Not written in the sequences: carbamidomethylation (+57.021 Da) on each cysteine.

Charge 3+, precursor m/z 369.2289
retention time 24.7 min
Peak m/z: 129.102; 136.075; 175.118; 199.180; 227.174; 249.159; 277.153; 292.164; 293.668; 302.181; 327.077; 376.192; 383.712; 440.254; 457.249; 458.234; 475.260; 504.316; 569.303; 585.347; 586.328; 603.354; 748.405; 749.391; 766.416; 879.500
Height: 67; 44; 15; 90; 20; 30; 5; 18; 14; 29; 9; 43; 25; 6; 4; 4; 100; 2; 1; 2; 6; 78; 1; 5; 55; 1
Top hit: LLIYKVSNR
Probability: 99%
Modified residues: none | Error: -0.6 ppm | Share of listed intensity explained: 89% | Backbone bonds with an ion: 6 of 8 | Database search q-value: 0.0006 | Precursor neutral mass: 1104.665 Da
Marked peaks: y1 at 175.118; y3 at 376.192; y4 at 475.260; y5 at 603.354; y5++ at 302.181; y6 at 766.416; y6++ at 383.712; y7 at 879.500; y7++ at 440.254; b2 at 227.174; y4-H2O at 457.249; y4-NH3 at 458.234; y5-H2O at 585.347; y5-NH3 at 586.328; y5-NH3++ at 293.668; y6-H2O at 748.405; y6-NH3 at 749.391; a2 at 199.180; int. IY-CO at 249.159; int. IY at 277.153; int. YK at 292.164; int. IYKV at 504.316; imm. Y at 136.075

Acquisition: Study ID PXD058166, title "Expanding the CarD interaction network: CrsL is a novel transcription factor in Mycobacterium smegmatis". Sample origin: Mycolicibacterium smegmatis. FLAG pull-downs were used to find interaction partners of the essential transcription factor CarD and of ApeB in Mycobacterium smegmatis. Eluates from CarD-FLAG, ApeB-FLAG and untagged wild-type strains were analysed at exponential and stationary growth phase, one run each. Sample details: material: cells; genotype: CarD-FLAG; treatment: anhydrotetracycline induction; dose: 1 ng/mL anhydrotetracycline; time: exponential phase (6 h); medium: Middlebrook 7H9 with 0.2% glycerol and 0.05% Tween 80; extract: anti-FLAG immunoprecipitation eluate. Proteins were digested with trypsin. Instrument = Orbitrap Fusion Lumos; fragmentation = HCD.